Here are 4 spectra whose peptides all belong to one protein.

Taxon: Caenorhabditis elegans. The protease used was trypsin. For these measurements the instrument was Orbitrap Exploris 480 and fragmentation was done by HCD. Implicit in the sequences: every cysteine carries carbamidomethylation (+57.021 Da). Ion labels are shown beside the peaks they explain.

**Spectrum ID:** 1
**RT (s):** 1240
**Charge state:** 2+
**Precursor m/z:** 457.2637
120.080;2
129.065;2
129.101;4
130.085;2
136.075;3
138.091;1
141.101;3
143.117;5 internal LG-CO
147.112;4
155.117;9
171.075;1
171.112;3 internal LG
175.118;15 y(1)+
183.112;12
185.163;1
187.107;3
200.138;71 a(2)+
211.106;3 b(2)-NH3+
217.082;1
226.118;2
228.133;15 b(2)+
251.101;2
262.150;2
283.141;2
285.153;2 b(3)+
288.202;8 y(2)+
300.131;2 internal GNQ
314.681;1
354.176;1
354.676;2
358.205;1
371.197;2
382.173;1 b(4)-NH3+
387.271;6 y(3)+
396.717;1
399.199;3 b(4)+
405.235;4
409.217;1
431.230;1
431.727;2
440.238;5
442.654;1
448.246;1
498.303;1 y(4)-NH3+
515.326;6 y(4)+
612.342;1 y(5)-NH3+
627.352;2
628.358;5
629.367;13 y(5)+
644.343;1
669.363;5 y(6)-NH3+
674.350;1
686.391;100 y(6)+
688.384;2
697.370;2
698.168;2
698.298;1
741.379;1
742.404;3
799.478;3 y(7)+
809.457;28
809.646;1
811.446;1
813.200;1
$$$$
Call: NLGNQVIR
Estimated probability: 99%
Not ruled out: n/a

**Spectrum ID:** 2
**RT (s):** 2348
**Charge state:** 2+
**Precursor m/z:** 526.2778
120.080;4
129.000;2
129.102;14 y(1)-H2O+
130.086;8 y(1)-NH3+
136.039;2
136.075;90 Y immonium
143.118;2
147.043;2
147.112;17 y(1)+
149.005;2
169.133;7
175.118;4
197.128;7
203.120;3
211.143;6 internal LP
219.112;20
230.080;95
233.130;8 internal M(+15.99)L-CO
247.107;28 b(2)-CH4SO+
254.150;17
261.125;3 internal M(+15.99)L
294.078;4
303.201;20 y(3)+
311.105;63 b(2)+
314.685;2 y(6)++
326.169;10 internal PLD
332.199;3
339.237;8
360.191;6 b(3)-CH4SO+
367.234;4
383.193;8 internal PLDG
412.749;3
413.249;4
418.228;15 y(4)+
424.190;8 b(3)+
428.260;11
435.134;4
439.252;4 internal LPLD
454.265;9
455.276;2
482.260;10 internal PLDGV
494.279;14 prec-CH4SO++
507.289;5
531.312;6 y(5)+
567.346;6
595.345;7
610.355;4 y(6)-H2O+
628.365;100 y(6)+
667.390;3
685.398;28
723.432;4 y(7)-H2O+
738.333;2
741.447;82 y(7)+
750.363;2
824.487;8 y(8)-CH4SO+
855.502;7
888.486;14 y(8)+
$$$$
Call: YM(+15.99)LPLDGVK
Estimated probability: 99%
Not ruled out: n/a

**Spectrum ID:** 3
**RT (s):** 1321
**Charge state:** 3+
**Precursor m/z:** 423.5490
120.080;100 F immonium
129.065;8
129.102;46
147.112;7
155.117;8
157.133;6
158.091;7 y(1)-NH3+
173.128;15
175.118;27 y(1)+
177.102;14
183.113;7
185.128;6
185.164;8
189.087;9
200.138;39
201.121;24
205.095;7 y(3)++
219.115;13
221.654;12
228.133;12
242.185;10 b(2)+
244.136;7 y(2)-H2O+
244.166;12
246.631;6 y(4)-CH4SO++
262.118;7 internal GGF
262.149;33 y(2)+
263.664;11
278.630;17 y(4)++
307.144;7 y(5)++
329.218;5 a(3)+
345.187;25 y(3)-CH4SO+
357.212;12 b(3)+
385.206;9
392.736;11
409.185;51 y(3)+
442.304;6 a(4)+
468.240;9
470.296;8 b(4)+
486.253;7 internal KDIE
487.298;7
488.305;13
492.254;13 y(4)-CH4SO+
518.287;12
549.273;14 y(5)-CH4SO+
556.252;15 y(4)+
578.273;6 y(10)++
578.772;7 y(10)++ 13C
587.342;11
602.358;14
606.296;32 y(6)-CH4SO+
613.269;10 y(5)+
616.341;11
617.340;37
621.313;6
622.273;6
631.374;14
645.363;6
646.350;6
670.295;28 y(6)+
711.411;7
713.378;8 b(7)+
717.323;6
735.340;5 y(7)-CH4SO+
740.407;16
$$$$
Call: LKDIEGGFM(+15.99)SR
Estimated probability: 99%
Not ruled out: n/a

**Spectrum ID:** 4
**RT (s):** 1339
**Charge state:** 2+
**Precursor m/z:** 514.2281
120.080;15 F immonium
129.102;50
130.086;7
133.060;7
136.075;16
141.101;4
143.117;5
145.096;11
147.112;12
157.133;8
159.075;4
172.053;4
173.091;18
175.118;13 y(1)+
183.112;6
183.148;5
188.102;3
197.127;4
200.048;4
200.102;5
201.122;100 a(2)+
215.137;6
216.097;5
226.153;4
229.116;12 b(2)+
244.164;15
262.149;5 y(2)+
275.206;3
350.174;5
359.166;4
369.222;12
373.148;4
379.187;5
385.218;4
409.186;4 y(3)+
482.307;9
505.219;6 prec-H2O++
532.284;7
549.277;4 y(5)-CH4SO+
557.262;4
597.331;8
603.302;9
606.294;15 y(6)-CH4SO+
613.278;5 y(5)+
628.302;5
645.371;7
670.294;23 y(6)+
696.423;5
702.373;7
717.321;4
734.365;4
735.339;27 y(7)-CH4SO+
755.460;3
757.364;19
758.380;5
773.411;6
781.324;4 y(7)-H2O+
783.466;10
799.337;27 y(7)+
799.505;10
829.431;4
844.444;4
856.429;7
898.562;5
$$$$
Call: DIEGGFM(+15.99)SR
Estimated probability: 99%
Not ruled out: n/a

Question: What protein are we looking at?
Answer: Dynamin (dyn-1, P39055).

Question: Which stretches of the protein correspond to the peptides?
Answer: NLGNQVIR (515-522), YMLPLDGVK (562-570), LKDIEGGFMSR (571-581), DIEGGFMSR (573-581).

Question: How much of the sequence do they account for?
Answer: In residues: 28 of 830, or 3%.